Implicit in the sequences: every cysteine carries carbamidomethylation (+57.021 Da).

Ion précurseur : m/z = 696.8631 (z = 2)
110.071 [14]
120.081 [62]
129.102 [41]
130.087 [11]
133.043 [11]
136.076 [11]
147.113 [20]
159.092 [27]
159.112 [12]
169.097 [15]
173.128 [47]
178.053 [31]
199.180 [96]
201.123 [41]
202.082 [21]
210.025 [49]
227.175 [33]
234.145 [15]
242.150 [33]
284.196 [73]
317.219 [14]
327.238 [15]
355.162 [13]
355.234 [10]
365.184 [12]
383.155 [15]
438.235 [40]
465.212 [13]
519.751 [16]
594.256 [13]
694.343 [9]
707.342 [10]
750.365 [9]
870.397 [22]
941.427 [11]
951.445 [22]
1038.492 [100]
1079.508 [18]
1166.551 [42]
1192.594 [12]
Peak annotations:
147.113 y1 +K
465.212 y4 +CSA
594.256 y5 +E
707.342 y6 +I
870.397 y7 +Y
1038.492 y9 +PA
519.751 y9^2
1166.551 y11 +GA
227.175 b2 +LI
284.196 b3 +G
355.234 b4 +A
129.102 y1-H2O
130.087 y1-NH3
201.123 y2-NH3
199.180 a2
327.238 a4
169.097 int. AP
242.150 int. IGA
133.043 Imm-C(cam)
136.076 Imm-Y
Proposed peptide: LIGAPAYIECSAK
ID confidence: very strong
PTMs: only the fixed ones | Cleavages seen: 8 of 12 | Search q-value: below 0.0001 | Protein: Rac-like GTP-binding protein ARAC3 (ARAC3, Q38912) | Taxon: Arabidopsis thaliana

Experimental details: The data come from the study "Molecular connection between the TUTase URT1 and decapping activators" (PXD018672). The sample material stems from Arabidopsis thaliana. enzyme=trypsin.